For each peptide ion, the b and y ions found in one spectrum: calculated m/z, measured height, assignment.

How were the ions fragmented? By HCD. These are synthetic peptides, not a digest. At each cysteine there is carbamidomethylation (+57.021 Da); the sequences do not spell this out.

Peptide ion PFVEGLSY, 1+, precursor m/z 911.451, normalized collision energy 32
182.081: 3.0 "y1+"
245.128: 100.0 "b2+"
269.113: 13.0 "y2+"
344.197: 49.0 "b3+"
382.197: 1.0 "y3+"
439.219: 1.0 "y4+"
473.239: 28.0 "b4+"
530.261: 24.0 "b5+"
568.261: 3.0 "y5+"
643.345: 13.0 "b6+"
667.330: 2.0 "y6+"
730.377: 6.0 "b7+"

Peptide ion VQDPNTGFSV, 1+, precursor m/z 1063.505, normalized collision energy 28
205.118: 1.0 "y2+"
228.134: 4.0 "b2+"
343.161: 16.0 "b3+"
440.214: 1.0 "b4+"
510.256: 10.0 "y5+"
554.257: 10.0 "b5+"
624.299: 4.0 "y6+"
655.305: 27.0 "b6+"
712.326: 19.0 "b7+"
721.352: 100.0 "y7+"
836.378: 29.0 "y8+"
859.394: 41.0 "b8+"
946.427: 14.0 "b9+"
964.437: 3.0 "y9+"

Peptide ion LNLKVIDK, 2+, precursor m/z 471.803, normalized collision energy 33
147.113: 83.0 "y1+"
228.134: 100.0 "b2+"
262.140: 49.0 "y2+"
341.218: 14.0 "b3+"
358.239: 8.0 "y6++"
375.224: 45.0 "y3+"
415.261: 60.0 "y7++"
469.313: 9.0 "b4+"
474.292: 52.0 "y4+"
568.382: 36.0 "b5+"
602.387: 62.0 "y5+"
681.466: 9.0 "b6+"
715.471: 80.0 "y6+"
796.493: 9.0 "b7+"
829.514: 52.0 "y7+"

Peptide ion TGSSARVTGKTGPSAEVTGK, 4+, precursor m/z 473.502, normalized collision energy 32
147.113: 16.0 "y1+"
159.076: 29.0 "b2+"
204.134: 19.0 "y2+"
246.108: 1.0 "b3+"
305.182: 16.0 "y3+"
394.711: 25.0 "y8++"
404.250: 11.0 "y4+"
423.222: 4.0 "y9++"
473.259: 21.0 "b10++"
520.290: 6.0 "y16+++"
533.293: 8.0 "y5+"
549.300: 18.0 "y17+++"
552.294: 1.0 "b12++"
563.292: 2.0 "b18+++"
566.304: 4.0 "y12++"
578.311: 57.0 "y18+++"
597.318: 100.0 "y19+++"
604.330: 11.0 "y6+"
616.828: 2.0 "y13++"
659.347: 12.0 "b7+"
679.855: 3.0 "b15++"
691.362: 15.0 "y7+"
744.376: 3.0 "b16++"
760.395: 4.0 "b8+"
788.415: 21.0 "y8+"
793.910: 3.0 "b17++"
823.447: 4.0 "y17++"
845.436: 23.0 "y9+"
945.511: 5.0 "b10+"
946.484: 14.0 "y10+"

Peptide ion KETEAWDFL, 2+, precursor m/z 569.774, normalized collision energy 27
132.102: 28.0 "y1+"
258.145: 2.0 "b2+"
279.170: 30.0 "y2+"
359.193: 4.0 "b3+"
394.197: 3.0 "y3+"
430.693: 6.0 "b7++"
488.235: 6.0 "b4+"
504.227: 1.0 "b8++"
559.272: 15.0 "b5+"
580.277: 2.0 "y4+"
745.352: 18.0 "b6+"
860.378: 100.0 "b7+"
1007.447: 45.0 "b8+"

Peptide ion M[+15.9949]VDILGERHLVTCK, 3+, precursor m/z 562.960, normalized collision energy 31
147.113: 10.0 "y1+"
247.111: 13.0 "b2+"
307.143: 15.0 "y2+"
362.138: 15.0 "b3+"
408.191: 21.0 "y3+"
457.255: 5.0 "y7++"
465.739: 1.0 "b8++"
475.222: 4.0 "b4+"
507.260: 10.0 "y4+"
521.777: 2.0 "y8++"
534.269: 3.0 "b9++"
550.287: 37.0 "y9++"
588.306: 2.0 "b5+"
590.811: 3.0 "b10++"
606.830: 38.0 "y10++"
620.344: 4.0 "y5+"
640.345: 2.0 "b11++"
663.372: 31.0 "y11++"
690.869: 1.0 "b12++"
720.885: 100.0 "y12++"
757.403: 3.0 "y6+"
770.419: 18.0 "y13++"
913.504: 2.0 "y7+"
930.471: 1.0 "b8+"
1099.568: 2.0 "y9+"

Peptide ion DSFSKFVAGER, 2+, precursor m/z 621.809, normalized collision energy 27
175.119: 19.0 "y1+"
203.066: 10.0 "b2+"
304.162: 2.0 "y2+"
350.135: 13.0 "b3+"
361.183: 14.0 "y3+"
403.730: 12.0 "y7++"
432.220: 32.0 "y4+"
437.167: 19.0 "b4+"
447.246: 24.0 "y8++"
520.780: 44.0 "y9++"
531.289: 41.0 "y5+"
564.296: 74.0 "y10++"
565.262: 7.0 "b5+"
678.357: 100.0 "y6+"
712.330: 12.0 "b6+"
806.452: 25.0 "y7+"
811.398: 8.0 "b7+"
882.436: 4.0 "b8+"
893.484: 31.0 "y8+"
1040.552: 4.0 "y9+"
1068.500: 4.0 "b10+"

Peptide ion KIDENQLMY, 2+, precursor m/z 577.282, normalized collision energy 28
182.081: 80.0 "y1+"
242.186: 2.0 "b2+"
300.653: 4.0 "b5++"
313.122: 46.0 "y2+"
357.213: 4.0 "b3+"
364.682: 33.0 "b6++"
421.224: 7.0 "b7++"
486.256: 5.0 "b4+"
728.357: 85.0 "b6+"
841.441: 100.0 "b7+"
972.482: 44.0 "b8+"

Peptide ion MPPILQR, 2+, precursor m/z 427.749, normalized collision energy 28
175.119: 2.0 "y1+"
229.101: 11.0 "b2+"
313.703: 17.0 "y5++"
326.153: 2.0 "b3+"
362.229: 80.0 "y6++"
416.262: 6.0 "y3+"
529.346: 5.0 "y4+"
626.398: 100.0 "y5+"
723.451: 22.0 "y6+"

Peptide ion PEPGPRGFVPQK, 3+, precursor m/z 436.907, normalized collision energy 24
147.113: 3.0 "y1+"
227.103: 20.0 "b2+"
372.224: 6.0 "y3+"
469.248: 5.0 "b9++"
493.283: 1.0 "y9++"
541.809: 100.0 "y10++"
606.330: 8.0 "y11++"
937.489: 3.0 "b9+"

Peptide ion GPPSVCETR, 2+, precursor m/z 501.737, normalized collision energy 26
155.081: 26.0 "b2+"
252.134: 3.0 "b3+"
276.167: 3.0 "y2+"
339.166: 2.0 "b4+"
405.209: 1.0 "y3+"
424.700: 10.0 "y7++"
438.235: 2.0 "b5+"
473.227: 8.0 "y8++"
565.240: 10.0 "y4+"
664.308: 5.0 "y5+"
751.340: 13.0 "y6+"
848.393: 100.0 "y7+"

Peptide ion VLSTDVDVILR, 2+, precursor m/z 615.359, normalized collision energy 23
175.119: 3.0 "y1+"
213.160: 54.0 "b2+"
288.203: 4.0 "y2+"
300.192: 9.0 "b3+"
401.287: 4.0 "y3+"
500.355: 4.0 "y4+"
509.282: 9.0 "y9++"
516.266: 5.0 "b5+"
565.824: 8.0 "y10++"
714.451: 10.0 "y6+"
730.362: 2.0 "b7+"
829.478: 16.0 "y7+"
930.525: 17.0 "y8+"
1017.557: 100.0 "y9+"
1130.642: 4.0 "y10+"

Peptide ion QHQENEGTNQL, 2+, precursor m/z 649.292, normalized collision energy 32
132.102: 18.2 "y1+"
260.160: 71.2 "y2+"
266.125: 86.4 "b2+"
374.203: 42.4 "y3+"
383.659: 13.6 "b6++"
394.183: 51.5 "b3+"
412.170: 22.7 "b7++"
462.694: 18.2 "b8++"
519.715: 34.8 "b9++"
523.226: 40.9 "b4+"
583.745: 19.7 "b10++"
637.269: 54.5 "b5+"
766.311: 95.5 "b6+"
823.333: 72.7 "b7+"
924.381: 100.0 "b8+"
1038.424: 63.6 "b9+"

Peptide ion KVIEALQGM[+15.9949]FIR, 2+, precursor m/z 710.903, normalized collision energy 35
175.119: 65.2 "y1+"
228.171: 60.9 "b2+"
288.203: 13.0 "y2+"
341.255: 60.9 "b3+"
435.271: 21.7 "y3+"
470.297: 21.7 "b4+"
541.334: 26.1 "b5+"
582.307: 8.7 "y4+"
639.328: 65.2 "y5+"
654.419: 21.7 "b6+"
767.387: 73.9 "y6+"
782.477: 8.7 "b7+"
880.471: 60.9 "y7+"
951.508: 82.6 "y8+"
1080.551: 95.6 "y9+"
1193.635: 100.0 "y10+"
1292.703: 26.1 "y11+"